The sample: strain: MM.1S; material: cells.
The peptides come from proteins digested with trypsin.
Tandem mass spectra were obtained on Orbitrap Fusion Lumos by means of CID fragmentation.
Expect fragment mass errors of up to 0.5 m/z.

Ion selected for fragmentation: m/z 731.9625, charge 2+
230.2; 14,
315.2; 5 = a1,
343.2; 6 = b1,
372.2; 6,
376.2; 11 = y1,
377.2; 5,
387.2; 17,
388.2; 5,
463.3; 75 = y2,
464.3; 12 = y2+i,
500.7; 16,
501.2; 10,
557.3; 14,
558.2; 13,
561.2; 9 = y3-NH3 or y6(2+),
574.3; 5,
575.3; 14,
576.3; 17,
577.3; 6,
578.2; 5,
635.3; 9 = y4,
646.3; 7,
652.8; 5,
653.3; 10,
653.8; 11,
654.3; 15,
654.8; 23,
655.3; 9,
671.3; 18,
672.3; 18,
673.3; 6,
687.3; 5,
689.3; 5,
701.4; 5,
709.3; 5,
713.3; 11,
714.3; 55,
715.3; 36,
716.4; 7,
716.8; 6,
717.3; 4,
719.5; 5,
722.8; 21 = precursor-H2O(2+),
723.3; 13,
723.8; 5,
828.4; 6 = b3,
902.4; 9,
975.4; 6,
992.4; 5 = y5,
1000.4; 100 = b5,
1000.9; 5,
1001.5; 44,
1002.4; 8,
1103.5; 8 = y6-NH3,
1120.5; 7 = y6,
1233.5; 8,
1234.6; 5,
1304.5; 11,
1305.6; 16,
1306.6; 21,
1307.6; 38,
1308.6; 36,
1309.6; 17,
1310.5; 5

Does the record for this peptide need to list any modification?
Yes. Mods: a TMT 6/10/11-plex tag on the N-terminus, a TMT 6/10/11-plex tag on K3 and a TMT 6/10/11-plex tag on K7.

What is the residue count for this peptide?
Length: 7 residues.

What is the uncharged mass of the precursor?
Neutral mass = 2 × (m/z − 1.00728) = 1461.910 Da.

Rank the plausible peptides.
  (tmt)-IQK(tmt)GDSK(tmt): very strong, 99%

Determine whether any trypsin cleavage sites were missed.
The count is 1, after K3.